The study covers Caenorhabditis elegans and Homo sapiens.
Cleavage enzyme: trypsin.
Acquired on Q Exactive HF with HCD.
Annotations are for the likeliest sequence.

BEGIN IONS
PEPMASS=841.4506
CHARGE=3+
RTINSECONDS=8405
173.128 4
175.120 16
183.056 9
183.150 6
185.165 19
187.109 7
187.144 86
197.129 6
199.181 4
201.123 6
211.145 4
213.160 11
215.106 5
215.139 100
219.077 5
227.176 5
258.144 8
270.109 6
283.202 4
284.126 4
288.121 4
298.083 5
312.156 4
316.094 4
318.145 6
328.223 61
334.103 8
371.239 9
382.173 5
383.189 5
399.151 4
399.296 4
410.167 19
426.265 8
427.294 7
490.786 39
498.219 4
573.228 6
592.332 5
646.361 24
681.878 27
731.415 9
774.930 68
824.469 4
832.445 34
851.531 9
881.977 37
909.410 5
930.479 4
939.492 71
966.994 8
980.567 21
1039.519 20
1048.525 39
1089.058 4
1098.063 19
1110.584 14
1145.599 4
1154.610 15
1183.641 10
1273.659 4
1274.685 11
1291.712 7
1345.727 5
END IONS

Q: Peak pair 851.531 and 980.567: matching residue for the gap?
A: Spacing 129.036 -> glutamate (E), residue mass 129.043.

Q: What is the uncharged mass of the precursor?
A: Taking the proton mass 1.00728 off the m/z and then multiplying by 3 gives 2521.330 Da.

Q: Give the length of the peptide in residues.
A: The peptide has 23 residues.

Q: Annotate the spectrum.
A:
175.120: y1 +R
371.239: y3 +PV
851.531: y8
426.265: y8^2
980.567: y9 +E
490.786: y9^2
1291.712: y12 +PVD
646.361: y12^2
681.878: y13^2 +A
731.415: y14^2 +V
774.930: y15^2 +S
832.445: y16^2 +D
881.977: y17^2 +V
939.492: y18^2 +D
1048.525: y19^2 +W(+31.99)
1098.063: y20^2 +V
1154.610: y21^2 +L
215.139: b2 +TI
328.223: b3 +L
427.294: b4 +V
1274.685: y12-NH3
1345.727: y13-NH3
930.479: y18-H2O^2
1039.519: y19-H2O^2
1089.058: y20-H2O^2
1145.599: y21-H2O^2
197.129: b2-H2O
187.144: a2
399.296: a4
183.150: internal-PI-CO
185.165: internal-LV-CO
187.109: internal-SV
199.181: internal-IL-CO
211.145: internal-PI
213.160: internal-LV
227.176: internal-IL
258.144: internal-SVA
284.126: internal-EGP
312.156: internal-PVD
318.145: internal-VW(+31.99)
334.103: internal-W(+31.99)D
399.151: internal-DEGP
498.219: internal-PVDEG

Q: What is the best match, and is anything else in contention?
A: TILVW(+31.99)DVDSVAPVDEGPIGRPVR
P(correct): 90%
Alternative assignments: none close

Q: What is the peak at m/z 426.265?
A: Peak m/z 426.265 -> y8^2: the last 8 residues (GPIGRPVR), charge 2+.

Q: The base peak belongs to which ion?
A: The signal at m/z 215.139 corresponds to b2, namely the first 2 residues (TI), charge 1+.

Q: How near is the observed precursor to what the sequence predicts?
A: Against the calculated m/z of 841.4465, the error is +4.9 ppm.